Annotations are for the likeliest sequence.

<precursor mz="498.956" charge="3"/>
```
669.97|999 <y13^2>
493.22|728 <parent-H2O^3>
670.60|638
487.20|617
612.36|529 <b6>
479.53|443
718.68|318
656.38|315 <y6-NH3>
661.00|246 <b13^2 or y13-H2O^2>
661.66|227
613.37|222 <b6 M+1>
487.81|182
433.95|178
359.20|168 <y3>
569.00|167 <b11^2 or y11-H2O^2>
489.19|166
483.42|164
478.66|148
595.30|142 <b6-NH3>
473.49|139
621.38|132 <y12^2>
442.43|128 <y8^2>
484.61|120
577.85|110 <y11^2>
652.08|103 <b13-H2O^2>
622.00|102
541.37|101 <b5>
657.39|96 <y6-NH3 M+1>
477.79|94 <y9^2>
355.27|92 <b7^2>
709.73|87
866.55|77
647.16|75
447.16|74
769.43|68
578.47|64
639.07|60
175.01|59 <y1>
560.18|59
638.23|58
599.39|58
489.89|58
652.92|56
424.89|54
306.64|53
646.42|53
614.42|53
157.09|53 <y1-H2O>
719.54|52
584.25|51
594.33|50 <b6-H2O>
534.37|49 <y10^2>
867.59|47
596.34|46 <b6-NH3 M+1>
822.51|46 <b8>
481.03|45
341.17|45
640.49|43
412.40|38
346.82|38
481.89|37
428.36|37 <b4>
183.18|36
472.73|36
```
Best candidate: RPSSIAPIGTRPSR
Estimated confidence: firm, 99%
Calculated monoisotopic mass: 1493.8427 Da
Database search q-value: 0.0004
Protein match: Uncharacterized protein C17D1.05 (SPBC17D1.05, Q10203)
Protein positions: 246-259
Neutral mass: 1493.846 Da
Residues the ladder does not order: G9-R11, P12-S13

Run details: Species: Schizosaccharomyces pombe. The peptides come from proteins digested with trypsin. Acquired on LTQ Orbitrap. The fragment scans are low resolution (about ±0.5 m/z).